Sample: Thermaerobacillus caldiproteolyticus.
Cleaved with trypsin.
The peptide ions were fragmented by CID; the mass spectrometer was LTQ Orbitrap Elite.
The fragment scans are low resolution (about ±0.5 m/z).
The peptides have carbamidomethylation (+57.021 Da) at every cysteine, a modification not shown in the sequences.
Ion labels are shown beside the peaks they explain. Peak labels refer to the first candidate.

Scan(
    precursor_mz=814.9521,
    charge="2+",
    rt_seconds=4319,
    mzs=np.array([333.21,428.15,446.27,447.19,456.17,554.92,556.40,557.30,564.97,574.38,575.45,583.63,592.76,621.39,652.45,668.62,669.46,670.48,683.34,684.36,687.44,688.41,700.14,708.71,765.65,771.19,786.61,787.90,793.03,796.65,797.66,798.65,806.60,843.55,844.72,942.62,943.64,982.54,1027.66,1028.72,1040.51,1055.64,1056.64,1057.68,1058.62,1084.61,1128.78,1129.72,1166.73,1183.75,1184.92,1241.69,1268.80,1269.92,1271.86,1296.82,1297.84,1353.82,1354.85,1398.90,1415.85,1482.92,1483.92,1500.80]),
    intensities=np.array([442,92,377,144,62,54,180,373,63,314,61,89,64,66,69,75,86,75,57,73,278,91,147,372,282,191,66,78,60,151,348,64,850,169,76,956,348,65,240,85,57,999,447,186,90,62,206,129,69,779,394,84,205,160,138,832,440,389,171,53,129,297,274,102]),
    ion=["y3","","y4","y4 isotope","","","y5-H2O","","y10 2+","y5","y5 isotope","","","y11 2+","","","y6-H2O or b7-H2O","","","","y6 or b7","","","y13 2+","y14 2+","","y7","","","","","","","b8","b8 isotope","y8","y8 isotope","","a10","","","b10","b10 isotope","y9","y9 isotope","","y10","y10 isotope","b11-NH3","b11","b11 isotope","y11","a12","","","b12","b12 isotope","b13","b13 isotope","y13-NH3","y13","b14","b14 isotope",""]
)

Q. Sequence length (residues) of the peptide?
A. Number of residues: 15.

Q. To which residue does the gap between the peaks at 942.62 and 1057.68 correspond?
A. The spacing comes out at 115.06. That corresponds to aspartate (D), residue mass 115.03.

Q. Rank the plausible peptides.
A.
- VNSSLADRVIQIGEK: 0.99